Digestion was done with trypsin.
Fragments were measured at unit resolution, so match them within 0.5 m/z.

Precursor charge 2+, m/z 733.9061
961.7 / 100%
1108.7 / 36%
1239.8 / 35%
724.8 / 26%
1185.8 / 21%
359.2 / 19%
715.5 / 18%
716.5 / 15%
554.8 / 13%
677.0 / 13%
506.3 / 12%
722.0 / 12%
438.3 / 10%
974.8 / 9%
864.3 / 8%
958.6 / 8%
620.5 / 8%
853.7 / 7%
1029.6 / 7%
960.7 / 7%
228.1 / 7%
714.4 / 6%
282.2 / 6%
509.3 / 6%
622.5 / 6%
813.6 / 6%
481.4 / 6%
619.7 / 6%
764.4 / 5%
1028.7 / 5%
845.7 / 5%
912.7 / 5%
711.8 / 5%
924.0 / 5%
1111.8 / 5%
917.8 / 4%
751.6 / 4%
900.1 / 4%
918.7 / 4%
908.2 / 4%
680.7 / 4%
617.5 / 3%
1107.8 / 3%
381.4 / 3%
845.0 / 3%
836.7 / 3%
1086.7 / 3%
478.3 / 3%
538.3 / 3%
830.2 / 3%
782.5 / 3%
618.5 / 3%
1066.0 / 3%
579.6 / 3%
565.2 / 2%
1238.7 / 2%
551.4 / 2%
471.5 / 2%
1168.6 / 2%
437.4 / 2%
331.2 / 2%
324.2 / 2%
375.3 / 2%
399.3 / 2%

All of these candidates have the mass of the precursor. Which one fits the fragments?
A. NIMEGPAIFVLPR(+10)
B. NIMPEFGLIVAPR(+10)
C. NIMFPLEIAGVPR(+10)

Option C, NIMFPLEIAGVPR(+10). b and y ion matches: 9 for A, 11 for B and 23 for C.

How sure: almost certain, 99%
Ion assignments: 228.1 b2, 282.2 y2, 331.2 a3, 359.2 b3, 381.4 y3, 438.3 y4, 478.3 a4, 481.4 y9 2+, 506.3 b4, 509.3 y5, 554.8 y10 2+, 620.5 y11 2+, 622.5 y6, 677.0 y12 2+, 716.5 b6, 724.8 parent-H2O 2+, 751.6 y7, 958.6 b8, 961.7 y9, 1029.6 b9, 1086.7 b10, 1108.7 y10, 1168.6 b11-NH3, 1185.8 b11, 1239.8 y11